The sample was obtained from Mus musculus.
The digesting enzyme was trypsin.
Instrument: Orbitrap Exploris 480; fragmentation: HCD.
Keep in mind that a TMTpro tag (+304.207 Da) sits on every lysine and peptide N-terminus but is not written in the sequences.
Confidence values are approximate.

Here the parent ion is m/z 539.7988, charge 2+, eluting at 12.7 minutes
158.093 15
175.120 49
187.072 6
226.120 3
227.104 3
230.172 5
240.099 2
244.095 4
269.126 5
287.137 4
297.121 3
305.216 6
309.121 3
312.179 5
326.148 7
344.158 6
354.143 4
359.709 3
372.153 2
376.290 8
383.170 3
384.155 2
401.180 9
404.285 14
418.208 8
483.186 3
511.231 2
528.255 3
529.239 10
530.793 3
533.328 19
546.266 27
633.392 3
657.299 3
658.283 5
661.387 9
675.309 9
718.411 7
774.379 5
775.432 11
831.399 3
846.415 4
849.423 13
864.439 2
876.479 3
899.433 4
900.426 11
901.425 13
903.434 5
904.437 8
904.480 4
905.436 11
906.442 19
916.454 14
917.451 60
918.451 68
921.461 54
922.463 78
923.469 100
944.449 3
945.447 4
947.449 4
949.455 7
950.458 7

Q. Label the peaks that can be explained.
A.
175.120,y1
418.208,y4
546.266,y5
675.309,y6
404.285,b1
533.328,b2
661.387,b3
718.411,b4
775.432,b5
904.480,b6
158.093,y1-NH3
287.137,y2-NH3
344.158,y3-NH3
401.180,y4-NH3
528.255,y5-H2O
529.239,y5-NH3
657.299,y6-H2O
658.283,y6-NH3
376.290,a1
633.392,a3
876.479,a6
530.793,p-H2O^2
244.095,int(GGE)
372.153,int(EQGG)
305.216,whole tag

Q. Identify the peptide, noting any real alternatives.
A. VEQGGER
Confidence: confident, 99%
Alternatives: none in contention

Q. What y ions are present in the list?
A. y1, y4, y5 and y6.

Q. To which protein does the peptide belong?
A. Electrogenic sodium bicarbonate cotransporter 1 (Slc4a4, O88343), residues 138 to 144.

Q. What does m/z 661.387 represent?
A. Assignment for m/z 661.387: b3, i.e. the first 3 residues (VEQ), charge 1+.

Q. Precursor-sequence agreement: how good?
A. The calculated value is m/z 539.7942, and the resulting error is +8.4 ppm.